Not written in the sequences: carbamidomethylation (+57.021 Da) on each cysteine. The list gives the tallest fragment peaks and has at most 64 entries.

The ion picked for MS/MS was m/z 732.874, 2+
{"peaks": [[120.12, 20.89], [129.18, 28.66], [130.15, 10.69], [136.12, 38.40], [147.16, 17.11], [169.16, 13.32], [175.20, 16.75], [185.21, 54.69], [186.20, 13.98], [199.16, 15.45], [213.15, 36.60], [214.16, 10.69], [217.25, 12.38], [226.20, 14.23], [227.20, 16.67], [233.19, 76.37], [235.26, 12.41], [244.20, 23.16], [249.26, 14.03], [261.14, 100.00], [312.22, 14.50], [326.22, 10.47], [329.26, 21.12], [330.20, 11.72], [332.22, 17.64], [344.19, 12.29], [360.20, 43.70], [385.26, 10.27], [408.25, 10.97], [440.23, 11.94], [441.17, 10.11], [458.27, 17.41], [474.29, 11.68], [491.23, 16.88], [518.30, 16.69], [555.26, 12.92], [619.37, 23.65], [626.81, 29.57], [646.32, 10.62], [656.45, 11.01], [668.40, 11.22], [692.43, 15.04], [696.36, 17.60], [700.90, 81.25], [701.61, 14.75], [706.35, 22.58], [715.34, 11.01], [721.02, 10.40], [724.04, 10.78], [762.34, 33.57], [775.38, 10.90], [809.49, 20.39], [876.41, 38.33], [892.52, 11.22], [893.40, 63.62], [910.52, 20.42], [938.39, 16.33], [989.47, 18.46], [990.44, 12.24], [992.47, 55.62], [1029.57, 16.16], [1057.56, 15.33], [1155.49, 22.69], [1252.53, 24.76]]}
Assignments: y1 (147.16), y3 (332.22), y5 (518.30), y6 (619.37), y7 (762.34), y8 (893.40), y9 (992.47), y10 (1155.49), y11 (1252.53), y11^2 (626.81), b2 (213.15), y1-H2O (129.18), y8-NH3 (876.41), a2 (185.21), prec-H2O^2 (724.04), immonium Y (136.12)
Leading candidate: IVPYVME(me)TGENAK
ID confidence: 85%
Could also be: anything else (15%)
Calculated monoisotopic mass: 1463.7330 Da; Cleavages seen: 9 of 12; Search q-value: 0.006; Source protein: Putative major capsid protein (SPN3US_0075, G5DEG8); Position in protein: 222-234; Organism: Salmonella phage; Precursor neutral mass: 1463.733 Da; Order taken from the database: I1-V2, G9-E10, N11-A12

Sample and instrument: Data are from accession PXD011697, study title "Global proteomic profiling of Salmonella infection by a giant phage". This one is from Salmonella phage SPN3US. Sample conditions: material: cells; medium: M9CA medium with glucose. Protease: trypsin. The instrument in this experiment was Orbitrap Fusion Lumos. Fragment tolerance: 0.5 m/z.